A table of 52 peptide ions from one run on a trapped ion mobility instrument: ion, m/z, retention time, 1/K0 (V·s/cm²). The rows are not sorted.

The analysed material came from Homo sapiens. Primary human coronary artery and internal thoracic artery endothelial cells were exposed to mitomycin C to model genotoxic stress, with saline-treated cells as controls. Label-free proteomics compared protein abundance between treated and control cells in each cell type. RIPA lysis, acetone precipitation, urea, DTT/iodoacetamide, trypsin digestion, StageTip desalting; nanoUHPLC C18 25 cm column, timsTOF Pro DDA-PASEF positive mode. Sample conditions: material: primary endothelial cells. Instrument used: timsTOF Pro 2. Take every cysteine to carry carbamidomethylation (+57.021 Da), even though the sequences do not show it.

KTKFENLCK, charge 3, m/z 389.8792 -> 1/K0 0.755, RT 8.0 min
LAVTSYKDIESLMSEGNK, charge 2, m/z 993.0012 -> 1/K0 1.247, RT 44.9 min
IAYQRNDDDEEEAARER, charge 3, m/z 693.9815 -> 1/K0 0.958, RT 8.6 min
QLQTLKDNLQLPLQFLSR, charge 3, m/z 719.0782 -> 1/K0 0.904, RT 57.7 min
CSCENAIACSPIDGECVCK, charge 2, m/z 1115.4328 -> 1/K0 1.195, RT 24.6 min
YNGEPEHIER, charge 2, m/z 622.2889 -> 1/K0 0.941, RT 8.3 min
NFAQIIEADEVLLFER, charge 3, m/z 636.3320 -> 1/K0 0.913, RT 62.8 min
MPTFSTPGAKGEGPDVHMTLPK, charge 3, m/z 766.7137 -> 1/K0 0.995, RT 34.8 min
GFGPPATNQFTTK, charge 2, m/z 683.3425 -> 1/K0 1.001, RT 25.6 min
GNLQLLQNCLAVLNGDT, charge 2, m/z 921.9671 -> 1/K0 1.148, RT 58.0 min
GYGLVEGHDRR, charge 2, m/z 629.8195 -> 1/K0 0.954, RT 9.0 min
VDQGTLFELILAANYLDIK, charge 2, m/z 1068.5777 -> 1/K0 1.250, RT 64.0 min
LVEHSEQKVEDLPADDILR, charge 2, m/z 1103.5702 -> 1/K0 1.242, RT 29.6 min
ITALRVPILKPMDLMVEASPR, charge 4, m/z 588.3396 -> 1/K0 0.868, RT 55.9 min
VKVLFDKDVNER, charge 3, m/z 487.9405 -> 1/K0 0.792, RT 17.1 min
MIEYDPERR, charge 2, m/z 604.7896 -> 1/K0 0.944, RT 13.6 min
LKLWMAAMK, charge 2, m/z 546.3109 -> 1/K0 0.900, RT 36.1 min
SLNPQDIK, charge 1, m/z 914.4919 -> 1/K0 1.189, RT 21.6 min
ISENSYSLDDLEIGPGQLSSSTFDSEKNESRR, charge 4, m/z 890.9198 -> 1/K0 1.054, RT 45.2 min
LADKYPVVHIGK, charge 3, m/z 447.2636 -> 1/K0 0.798, RT 20.1 min
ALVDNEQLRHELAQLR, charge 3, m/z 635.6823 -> 1/K0 0.905, RT 37.7 min
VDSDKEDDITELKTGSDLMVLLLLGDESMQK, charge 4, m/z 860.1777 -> 1/K0 1.077, RT 61.9 min
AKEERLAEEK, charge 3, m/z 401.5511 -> 1/K0 0.737, RT 6.0 min
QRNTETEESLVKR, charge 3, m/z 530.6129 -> 1/K0 0.845, RT 8.4 min
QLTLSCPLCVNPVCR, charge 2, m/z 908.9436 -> 1/K0 1.123, RT 42.9 min
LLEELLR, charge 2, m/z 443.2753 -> 1/K0 0.837, RT 32.0 min
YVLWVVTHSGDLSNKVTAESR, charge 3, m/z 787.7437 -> 1/K0 1.007, RT 39.7 min
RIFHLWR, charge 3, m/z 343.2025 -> 1/K0 0.717, RT 22.6 min
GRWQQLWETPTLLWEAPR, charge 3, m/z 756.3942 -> 1/K0 1.013, RT 58.9 min
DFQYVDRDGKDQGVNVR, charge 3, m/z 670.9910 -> 1/K0 0.916, RT 17.3 min
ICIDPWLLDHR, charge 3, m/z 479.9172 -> 1/K0 0.802, RT 46.9 min
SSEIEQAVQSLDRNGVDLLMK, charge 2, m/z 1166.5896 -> 1/K0 1.365, RT 57.2 min
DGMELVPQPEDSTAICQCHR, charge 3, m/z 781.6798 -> 1/K0 1.015, RT 32.0 min
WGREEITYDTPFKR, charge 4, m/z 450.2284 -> 1/K0 0.783, RT 26.8 min
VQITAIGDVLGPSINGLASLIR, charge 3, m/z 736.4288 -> 1/K0 0.925, RT 63.3 min
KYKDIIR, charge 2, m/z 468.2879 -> 1/K0 0.828, RT 8.1 min
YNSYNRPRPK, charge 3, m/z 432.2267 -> 1/K0 0.692, RT 6.0 min
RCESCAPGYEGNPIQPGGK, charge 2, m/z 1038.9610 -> 1/K0 1.153, RT 15.0 min
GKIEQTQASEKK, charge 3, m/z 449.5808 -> 1/K0 0.755, RT 5.2 min
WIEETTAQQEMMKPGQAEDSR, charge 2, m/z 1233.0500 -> 1/K0 1.347, RT 25.7 min
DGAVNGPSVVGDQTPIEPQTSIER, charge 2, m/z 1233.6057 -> 1/K0 1.279, RT 33.9 min
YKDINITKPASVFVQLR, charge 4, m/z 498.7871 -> 1/K0 0.831, RT 40.3 min
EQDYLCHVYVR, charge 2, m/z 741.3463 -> 1/K0 1.040, RT 23.5 min
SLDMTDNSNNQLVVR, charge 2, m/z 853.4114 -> 1/K0 1.085, RT 26.9 min
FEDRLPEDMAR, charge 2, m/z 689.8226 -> 1/K0 0.980, RT 21.4 min
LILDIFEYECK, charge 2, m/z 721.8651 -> 1/K0 1.012, RT 57.0 min
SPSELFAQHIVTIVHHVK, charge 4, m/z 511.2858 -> 1/K0 0.831, RT 41.1 min
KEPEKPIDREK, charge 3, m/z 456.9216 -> 1/K0 0.787, RT 5.6 min
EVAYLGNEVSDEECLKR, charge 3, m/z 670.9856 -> 1/K0 0.936, RT 25.4 min
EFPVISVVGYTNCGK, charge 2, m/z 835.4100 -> 1/K0 1.086, RT 48.6 min
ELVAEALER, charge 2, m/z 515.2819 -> 1/K0 0.863, RT 24.9 min
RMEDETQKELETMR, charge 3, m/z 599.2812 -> 1/K0 0.903, RT 15.9 min